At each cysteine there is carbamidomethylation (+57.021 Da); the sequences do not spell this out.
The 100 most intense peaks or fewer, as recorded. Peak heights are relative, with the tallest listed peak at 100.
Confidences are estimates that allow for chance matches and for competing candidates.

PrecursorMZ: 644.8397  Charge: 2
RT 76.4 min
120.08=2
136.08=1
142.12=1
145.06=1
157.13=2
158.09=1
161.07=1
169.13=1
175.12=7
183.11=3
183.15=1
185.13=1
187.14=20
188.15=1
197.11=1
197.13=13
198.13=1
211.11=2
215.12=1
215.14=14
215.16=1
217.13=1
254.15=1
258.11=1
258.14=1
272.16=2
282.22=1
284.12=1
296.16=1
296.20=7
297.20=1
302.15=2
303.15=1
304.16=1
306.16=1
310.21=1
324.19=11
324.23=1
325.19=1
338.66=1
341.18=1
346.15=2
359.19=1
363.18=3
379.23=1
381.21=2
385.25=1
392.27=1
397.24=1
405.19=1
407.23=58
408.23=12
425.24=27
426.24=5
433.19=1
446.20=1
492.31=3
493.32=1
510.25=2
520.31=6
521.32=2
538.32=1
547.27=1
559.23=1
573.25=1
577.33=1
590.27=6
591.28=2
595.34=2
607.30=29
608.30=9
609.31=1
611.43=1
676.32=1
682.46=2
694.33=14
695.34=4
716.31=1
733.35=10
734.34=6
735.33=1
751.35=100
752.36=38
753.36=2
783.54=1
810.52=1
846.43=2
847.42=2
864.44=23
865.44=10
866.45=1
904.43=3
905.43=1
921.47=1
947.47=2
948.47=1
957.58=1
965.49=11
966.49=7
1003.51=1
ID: [-17.0265]-QVITLGSPFGMR (confident)
Mods: cyclisation to pyroglutamate on the N-terminus
Molecular formula: C58H93N15O16S
Bonds covered: 10 of 11
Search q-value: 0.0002
Fragment ions:
imm F: 120.08
internal GS: 145.06
y1-NH3: 158.09
y1: 175.12
a2: 183.11
internal IT-CO: 187.14
internal IT-CO+i: 188.15
internal IT-H2O: 197.13
internal IT-H2O+i: 198.13
b2: 211.11
internal IT: 215.14
internal TLG-H2O: 254.15
internal LGS: 258.14
internal TLG: 272.16
a3: 296.20
a3+i: 297.20
internal PFG: 302.15
internal PFG+i: 303.15
y2: 306.16
b3: 324.19
b3+i: 325.19
y6-H2O²⁺: 338.66
y3-NH3: 346.15
internal TLGS: 359.19
y3: 363.18
a4: 397.24
b4-H2O: 407.23
b4-H2O+i: 408.23
b4: 425.24
b4+i: 426.24
internal PFGM: 433.19
y4: 510.25
b5-H2O: 520.31
b5-H2O+i: 521.32
b5: 538.32
b6-H2O: 577.33
y5-NH3: 590.27
y5-NH3+i: 591.28
b6: 595.34
y5: 607.30
y5+i: 608.30
y5+2i: 609.31
y6-H2O: 676.32
y6: 694.33
y6+i: 695.34
y7-H2O: 733.35
y7-H2O+i: 734.34
y7: 751.35
y7+i: 752.36
y7+2i: 753.36
y8-H2O: 846.43
y8-H2O+i: 847.42
y8: 864.44
y8+i: 865.44
y8+2i: 866.45
y9-H2O: 947.47
y9-H2O+i: 948.47
y9: 965.49
y9+i: 966.49

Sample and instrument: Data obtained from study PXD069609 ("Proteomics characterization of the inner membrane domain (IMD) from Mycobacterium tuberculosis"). Sample organism: Mycobacterium tuberculosis TBR27. Experimental condition: material: inner membrane domain fraction; medium: Middlebrook 7H9 with OADC. Protease: trypsin. Acquired on Q Exactive.